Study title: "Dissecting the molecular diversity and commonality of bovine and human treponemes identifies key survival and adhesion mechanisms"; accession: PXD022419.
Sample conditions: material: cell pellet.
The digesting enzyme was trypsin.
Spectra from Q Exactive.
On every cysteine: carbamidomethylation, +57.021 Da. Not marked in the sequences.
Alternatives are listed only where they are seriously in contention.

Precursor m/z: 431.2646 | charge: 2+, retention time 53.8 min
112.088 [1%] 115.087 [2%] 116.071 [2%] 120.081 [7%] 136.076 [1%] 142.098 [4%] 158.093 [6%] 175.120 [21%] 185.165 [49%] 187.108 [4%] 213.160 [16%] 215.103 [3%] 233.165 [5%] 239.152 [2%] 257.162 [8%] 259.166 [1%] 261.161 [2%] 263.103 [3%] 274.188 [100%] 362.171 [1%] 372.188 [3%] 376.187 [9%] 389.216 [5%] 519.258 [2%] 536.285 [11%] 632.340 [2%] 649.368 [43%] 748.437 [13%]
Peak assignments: 175.120 [y1 +R], 274.188 [y2 +V], 389.216 [y3 +D], 536.285 [y4 +F], 649.368 [y5 +L], 748.437 [y6 +V], 213.160 [b2 +IV], 158.093 [y1-NH3], 257.162 [y2-NH3], 372.188 [y3-NH3], 519.258 [y4-NH3], 632.340 [y5-NH3], 185.165 [a2], 187.108 [int(DV-CO)], 215.103 [int(DV)], 233.165 [int(LF-CO)], 261.161 [int(LF)], 263.103 [int(FD)], 362.171 [int(FDV)], 376.187 [int(LFD)], 112.088 [imm(R-NH3)], 120.081 [imm(F)]
Potential peptides:
1) IVLFDVR	firm
Monoisotopic mass: 860.5120 Da | Precursor mass error: +3.1 ppm | Share of listed intensity explained: 96% | Bond coverage: 6 of 6 | Protein: Uncharacterized protein (FUT82_15435, A0A0B7GUU1) | Neutral mass: 860.515 Da